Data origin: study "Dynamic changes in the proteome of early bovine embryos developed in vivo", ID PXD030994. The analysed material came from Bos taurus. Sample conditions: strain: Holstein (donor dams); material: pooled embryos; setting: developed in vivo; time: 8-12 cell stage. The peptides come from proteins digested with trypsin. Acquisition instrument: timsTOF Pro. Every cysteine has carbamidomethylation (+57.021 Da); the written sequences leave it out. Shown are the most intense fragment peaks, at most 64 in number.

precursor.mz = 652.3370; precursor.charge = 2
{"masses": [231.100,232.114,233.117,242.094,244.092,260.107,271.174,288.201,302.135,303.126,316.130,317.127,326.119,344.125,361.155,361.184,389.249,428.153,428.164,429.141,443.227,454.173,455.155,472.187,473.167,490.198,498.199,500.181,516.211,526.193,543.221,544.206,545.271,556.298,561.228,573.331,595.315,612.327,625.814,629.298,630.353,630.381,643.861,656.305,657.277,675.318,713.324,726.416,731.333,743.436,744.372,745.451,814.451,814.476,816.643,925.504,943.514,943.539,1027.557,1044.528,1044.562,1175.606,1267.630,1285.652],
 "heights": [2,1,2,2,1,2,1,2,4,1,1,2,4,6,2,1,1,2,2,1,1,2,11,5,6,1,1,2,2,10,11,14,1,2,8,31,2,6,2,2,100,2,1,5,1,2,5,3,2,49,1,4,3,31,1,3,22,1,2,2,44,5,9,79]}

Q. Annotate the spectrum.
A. 288.201 (y2) | 389.249 (y3) | 573.331 (y5) | 630.353 (y6) | 743.436 (y7) | 814.476 (y8) | 943.514 (y9) | 1044.562 (y10) | 1175.606 (y11) | 260.107 (b2) | 361.155 (b3) | 490.198 (b4) | 561.228 (b5) | 731.333 (b7) | 271.174 (y2-NH3) | 556.298 (y5-NH3) | 726.416 (y7-NH3) | 925.504 (y9-H2O) | 242.094 (b2-H2O) | 344.125 (b3-NH3) | 472.187 (b4-H2O) | 473.167 (b4-NH3) | 543.221 (b5-H2O) | 544.206 (b5-NH3) | 656.305 (b6-H2O) | 657.277 (b6-NH3) | 713.324 (b7-H2O) | 232.114 (a2) | 302.135 (internal TEA)

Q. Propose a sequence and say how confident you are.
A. QMTEALGPSTIR
Estimated confidence: 0.99
Other candidates: none found

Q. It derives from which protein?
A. Major vault protein (MVP, Q3SYU9), residues 797 to 808.